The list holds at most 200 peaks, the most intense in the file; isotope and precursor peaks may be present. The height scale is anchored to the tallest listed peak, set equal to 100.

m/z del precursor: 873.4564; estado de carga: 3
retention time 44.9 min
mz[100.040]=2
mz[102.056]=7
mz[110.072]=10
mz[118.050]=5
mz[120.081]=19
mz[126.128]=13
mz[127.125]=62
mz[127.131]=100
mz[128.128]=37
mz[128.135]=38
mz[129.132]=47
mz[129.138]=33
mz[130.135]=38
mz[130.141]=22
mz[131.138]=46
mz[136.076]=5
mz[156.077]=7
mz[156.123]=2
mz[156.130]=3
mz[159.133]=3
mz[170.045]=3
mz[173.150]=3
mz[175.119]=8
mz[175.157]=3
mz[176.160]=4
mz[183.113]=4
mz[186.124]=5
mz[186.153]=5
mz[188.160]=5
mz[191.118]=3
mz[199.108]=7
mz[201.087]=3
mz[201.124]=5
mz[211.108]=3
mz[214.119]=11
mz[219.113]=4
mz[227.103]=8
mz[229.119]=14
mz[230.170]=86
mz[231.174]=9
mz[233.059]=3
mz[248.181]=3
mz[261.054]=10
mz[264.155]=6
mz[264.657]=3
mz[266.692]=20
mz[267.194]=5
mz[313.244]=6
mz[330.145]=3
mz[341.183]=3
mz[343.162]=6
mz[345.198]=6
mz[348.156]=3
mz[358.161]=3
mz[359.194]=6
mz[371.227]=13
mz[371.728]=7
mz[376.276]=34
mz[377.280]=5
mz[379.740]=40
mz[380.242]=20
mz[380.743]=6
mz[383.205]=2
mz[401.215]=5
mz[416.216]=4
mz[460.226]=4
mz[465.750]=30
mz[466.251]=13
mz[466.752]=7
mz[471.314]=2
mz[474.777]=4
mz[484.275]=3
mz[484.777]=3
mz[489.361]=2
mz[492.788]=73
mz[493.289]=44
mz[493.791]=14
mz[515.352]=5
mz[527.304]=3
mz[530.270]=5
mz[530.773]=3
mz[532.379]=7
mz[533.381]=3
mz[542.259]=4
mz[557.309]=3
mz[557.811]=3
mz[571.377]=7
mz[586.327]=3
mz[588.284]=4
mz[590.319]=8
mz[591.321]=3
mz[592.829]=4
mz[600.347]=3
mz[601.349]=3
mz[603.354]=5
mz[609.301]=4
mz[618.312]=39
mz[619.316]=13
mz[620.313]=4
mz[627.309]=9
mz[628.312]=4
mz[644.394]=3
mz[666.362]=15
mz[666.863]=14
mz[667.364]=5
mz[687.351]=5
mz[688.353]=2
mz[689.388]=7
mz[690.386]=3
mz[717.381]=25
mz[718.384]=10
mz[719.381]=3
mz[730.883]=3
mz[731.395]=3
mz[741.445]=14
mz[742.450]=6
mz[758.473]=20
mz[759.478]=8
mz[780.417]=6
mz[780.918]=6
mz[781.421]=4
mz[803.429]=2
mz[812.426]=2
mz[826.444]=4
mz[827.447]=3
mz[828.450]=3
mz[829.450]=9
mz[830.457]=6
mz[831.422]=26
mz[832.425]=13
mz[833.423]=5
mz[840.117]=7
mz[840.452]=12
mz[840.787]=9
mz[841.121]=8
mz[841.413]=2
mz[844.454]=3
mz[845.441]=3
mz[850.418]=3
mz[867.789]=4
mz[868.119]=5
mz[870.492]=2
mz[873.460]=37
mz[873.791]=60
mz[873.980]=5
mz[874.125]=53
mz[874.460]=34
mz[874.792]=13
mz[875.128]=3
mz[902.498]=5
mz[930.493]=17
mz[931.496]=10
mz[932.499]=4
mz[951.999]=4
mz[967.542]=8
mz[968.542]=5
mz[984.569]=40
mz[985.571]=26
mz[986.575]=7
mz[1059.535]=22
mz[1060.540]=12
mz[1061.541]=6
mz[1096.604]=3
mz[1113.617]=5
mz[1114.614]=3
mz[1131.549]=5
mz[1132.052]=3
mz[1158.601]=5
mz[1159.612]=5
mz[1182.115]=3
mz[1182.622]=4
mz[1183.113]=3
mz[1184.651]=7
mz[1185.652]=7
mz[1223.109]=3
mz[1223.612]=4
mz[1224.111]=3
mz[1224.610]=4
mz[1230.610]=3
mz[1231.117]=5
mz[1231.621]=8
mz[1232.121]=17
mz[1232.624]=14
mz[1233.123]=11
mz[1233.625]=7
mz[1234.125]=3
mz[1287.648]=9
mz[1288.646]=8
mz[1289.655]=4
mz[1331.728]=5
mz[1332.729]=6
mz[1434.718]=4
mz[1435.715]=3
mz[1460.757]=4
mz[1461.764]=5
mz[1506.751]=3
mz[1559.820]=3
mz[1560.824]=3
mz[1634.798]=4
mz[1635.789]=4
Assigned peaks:
- 376.276: y1+
- 532.379: y2+
- 266.692: y2++
- 758.473: y4+
- 379.740: y4++
- 984.569: y6+
- 492.788: y6++
- 1113.617: y7+
- 557.309: y7++
- 1184.651: y8+
- 592.829: y8++
- 1331.728: y9+
- 666.362: y9++
- 1460.757: y10+
- 730.883: y10++
- 1559.820: y11+
- 780.417: y11++
- 618.312: b2+
- 717.381: b3+
- 359.194: b3++
- 831.422: b4+
- 416.216: b4++
- 930.493: b5+
- 465.750: b5++
- 1059.535: b6+
- 530.270: b6++
- 1158.601: b7+
- 1287.648: b8+
- 1434.718: b9+
- 1634.798: b11+
- 515.352: y2-NH3+
- 644.394: y3-NH3+
- 741.445: y4-NH3+
- 371.227: y4-NH3++
- 870.492: y5-NH3+
- 967.542: y6-NH3+
- 484.275: y6-NH3++
- 590.319: a2+
- 689.388: a3+
- 803.429: a4+
- 902.498: a5+
- 867.789: precursor-NH3+++
- 873.460: precursor+++
- 186.124: internal VN-CO
- 191.118: internal FA-CO
- 199.108: internal EP-CO
- 201.087: internal AE
- 201.124: internal VE-CO
- 211.108: internal VE-H2O
- 214.119: internal VN
- 219.113: internal FA
- 227.103: internal EP
- 229.119: internal VE
- 330.145: internal EFA-H2O
- 343.162: internal NVE
- 348.156: internal EFA
- 358.161: internal EVE
- 383.205: internal PER
- 609.301: internal PEPER
- 102.056: immonium E
- 120.081: immonium F
- 230.170: intact tag
- 126.128: reporter ion
- 127.125: reporter ion
- 127.131: reporter ion
- 128.128: reporter ion
- 128.135: reporter ion
- 129.132: reporter ion
- 129.138: reporter ion
- 130.135: reporter ion
- 130.141: reporter ion
- 131.138: reporter ion
- 231.174: intact tag isotope
- 267.194: y2++ isotope
- 371.728: y4-NH3++ isotope
- 377.280: y1+ isotope
- 380.242: y4++ isotope
- 380.743: y4++ 2nd isotope
- 466.251: b5++ isotope
- 466.752: b5++ 2nd isotope
- 484.777: y6-NH3++ isotope
- 493.289: y6++ isotope
- 493.791: y6++ 2nd isotope
- 530.773: b6++ isotope
- 533.381: y2+ isotope
- 557.811: y7++ isotope
- 591.321: a2+ isotope
- 619.316: b2+ isotope
- 666.863: y9++ isotope
- 667.364: y9++ 2nd isotope
- 690.386: a3+ isotope
- 718.384: b3+ isotope
- 719.381: b3+ 2nd isotope
- 742.450: y4-NH3+ isotope
- 759.478: y4+ isotope
- 780.918: y11++ isotope
- 781.421: y11++ 2nd isotope
- 832.425: b4+ isotope
- 833.423: b4+ 2nd isotope
- 868.119: precursor-NH3+++ isotope
- 873.791: precursor+++ isotope
- 874.125: precursor+++ 2nd isotope
- 874.460: precursor+++ 3rd isotope
- 931.496: b5+ isotope
- 932.499: b5+ 2nd isotope
- 968.542: y6-NH3+ isotope
- 985.571: y6+ isotope
- 986.575: y6+ 2nd isotope
- 1060.540: b6+ isotope
- 1061.541: b6+ 2nd isotope
- 1114.614: y7+ isotope
- 1159.612: b7+ isotope
- 1185.652: y8+ isotope
- 1288.646: b8+ isotope
- 1289.655: b8+ 2nd isotope
- 1332.729: y9+ isotope
- 1435.715: b9+ isotope
- 1461.764: y10+ isotope
- 1560.824: y11+ isotope
- 1635.789: b11+ isotope
Candidate sequences: {"(tmt)-C(cam)K(succ)VNVEVEFAEPEPERK(tmt)": 0.90}
Modifications: a TMT 6/10/11-plex tag on the N-terminus, carbamidomethylation on C1, succinylation on K2 and a TMT 6/10/11-plex tag on K17
Molecular formula: C109[13C]8H186N26[15N]2O37S
Monoisotopic mass: 2617.3463 Da
Explained intensity: 81%
Source protein: Titin (Ttn, A2ASS6)
Residues: 1649-1665
Precursor neutral mass: 2617.347 Da

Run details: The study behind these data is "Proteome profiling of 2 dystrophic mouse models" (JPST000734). Sample origin: Mus musculus. Sample conditions: strain: C57BL/6 background; material: tibialis anterior muscle; health: mixed: healthy and Duchenne muscular dystrophy models; time: 16 weeks of age; multiplexed genotypes: wild type, mdx, mdx52 (3 mice each); fraction: IEF fraction 33. enzyme=trypsin. The instrument was Q Exactive, and the fragmentation method was HCD.